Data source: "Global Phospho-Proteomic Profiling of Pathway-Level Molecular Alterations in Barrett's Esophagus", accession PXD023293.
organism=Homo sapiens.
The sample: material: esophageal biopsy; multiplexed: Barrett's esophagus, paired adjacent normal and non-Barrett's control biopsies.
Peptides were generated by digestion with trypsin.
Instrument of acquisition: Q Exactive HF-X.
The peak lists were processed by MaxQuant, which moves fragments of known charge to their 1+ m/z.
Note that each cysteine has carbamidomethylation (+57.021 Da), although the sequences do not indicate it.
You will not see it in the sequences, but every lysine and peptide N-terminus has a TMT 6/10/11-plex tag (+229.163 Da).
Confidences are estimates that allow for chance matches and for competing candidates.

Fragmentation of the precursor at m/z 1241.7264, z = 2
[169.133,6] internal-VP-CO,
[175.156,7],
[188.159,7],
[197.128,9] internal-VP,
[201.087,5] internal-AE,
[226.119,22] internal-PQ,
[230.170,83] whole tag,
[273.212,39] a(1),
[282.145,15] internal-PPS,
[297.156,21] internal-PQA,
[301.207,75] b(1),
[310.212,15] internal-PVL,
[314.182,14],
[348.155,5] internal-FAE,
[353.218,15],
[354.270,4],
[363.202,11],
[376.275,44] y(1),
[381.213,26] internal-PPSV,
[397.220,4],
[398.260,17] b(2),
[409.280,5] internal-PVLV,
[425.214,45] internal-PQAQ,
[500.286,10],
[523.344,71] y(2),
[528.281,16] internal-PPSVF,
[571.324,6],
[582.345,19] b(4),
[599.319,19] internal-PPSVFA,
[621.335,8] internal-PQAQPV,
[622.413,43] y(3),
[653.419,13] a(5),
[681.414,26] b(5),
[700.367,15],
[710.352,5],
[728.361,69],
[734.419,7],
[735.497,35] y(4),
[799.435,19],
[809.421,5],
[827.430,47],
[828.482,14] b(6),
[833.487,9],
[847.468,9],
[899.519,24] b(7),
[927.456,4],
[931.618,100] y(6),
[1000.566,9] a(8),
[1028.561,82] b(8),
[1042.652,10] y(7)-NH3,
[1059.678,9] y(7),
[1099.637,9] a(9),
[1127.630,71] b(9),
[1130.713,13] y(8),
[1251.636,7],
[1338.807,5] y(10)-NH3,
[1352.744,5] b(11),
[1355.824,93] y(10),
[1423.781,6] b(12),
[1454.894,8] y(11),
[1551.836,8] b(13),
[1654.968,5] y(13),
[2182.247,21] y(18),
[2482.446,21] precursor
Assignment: APPSVFAEVPQAQPVLVFK
Estimated confidence: 99%
Alternatives: none close
Molecular formula: C113[13C]8H190N24[15N]2O29
Mass error: -0.8 ppm
Intensity explained: 81%
Backbone bonds with an ion: 15 of 18
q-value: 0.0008
Protein's organism: Homo sapiens